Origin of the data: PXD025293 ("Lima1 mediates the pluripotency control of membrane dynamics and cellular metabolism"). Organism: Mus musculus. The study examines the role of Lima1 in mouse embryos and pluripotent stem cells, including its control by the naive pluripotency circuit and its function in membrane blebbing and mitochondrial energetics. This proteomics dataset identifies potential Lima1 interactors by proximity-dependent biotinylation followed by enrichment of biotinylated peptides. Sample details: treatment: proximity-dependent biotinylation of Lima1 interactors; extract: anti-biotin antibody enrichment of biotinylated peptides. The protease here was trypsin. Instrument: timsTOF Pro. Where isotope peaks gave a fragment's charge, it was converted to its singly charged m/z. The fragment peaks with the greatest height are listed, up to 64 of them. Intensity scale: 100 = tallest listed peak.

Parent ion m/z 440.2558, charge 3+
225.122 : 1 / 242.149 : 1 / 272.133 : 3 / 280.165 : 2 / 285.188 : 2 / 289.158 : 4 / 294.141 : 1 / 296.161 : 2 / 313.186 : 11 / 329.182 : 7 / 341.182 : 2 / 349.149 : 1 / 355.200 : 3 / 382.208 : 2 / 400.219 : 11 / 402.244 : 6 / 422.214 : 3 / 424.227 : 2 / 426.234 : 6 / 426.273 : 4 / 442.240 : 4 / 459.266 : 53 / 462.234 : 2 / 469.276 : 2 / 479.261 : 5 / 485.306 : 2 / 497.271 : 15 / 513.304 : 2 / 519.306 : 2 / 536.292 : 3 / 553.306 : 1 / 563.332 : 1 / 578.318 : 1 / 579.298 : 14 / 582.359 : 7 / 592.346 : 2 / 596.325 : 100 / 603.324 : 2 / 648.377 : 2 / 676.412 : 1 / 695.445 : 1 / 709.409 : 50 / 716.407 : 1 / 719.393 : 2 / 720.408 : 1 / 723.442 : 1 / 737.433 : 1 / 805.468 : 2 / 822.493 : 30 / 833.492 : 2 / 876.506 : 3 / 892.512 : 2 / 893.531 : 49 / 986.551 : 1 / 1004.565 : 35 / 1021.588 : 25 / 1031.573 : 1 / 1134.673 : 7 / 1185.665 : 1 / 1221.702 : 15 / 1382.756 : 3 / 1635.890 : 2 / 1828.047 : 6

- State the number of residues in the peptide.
  Residues: 12.

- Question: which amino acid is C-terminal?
  Arginine, written R.

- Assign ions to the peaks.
  289.158 (y2), 402.244 (y3), 459.266 (y4), 596.325 (y5), 709.409 (y6), 822.493 (y7), 893.531 (y8), 1021.588 (y9), 1134.673 (y10), 1221.702 (y11), 426.234 (b4), 497.271 (b5), 723.442 (b7), 272.133 (y2-NH3), 442.240 (y4-NH3), 579.298 (y5-NH3), 805.468 (y7-NH3), 876.506 (y8-NH3), 1004.565 (y9-NH3), 280.165 (b3-H2O), 479.261 (b5-H2O), 592.346 (b6-H2O), 469.276 (a5), 695.445 (a7), 242.149 (int IQ), 313.186 (int IQA), 329.182 (int SIQ), 400.219 (int SIQA), 422.214 (int HGLN), 426.273 (int IQAL)

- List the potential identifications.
  PSIQALIHGLNR
Conf.: 99%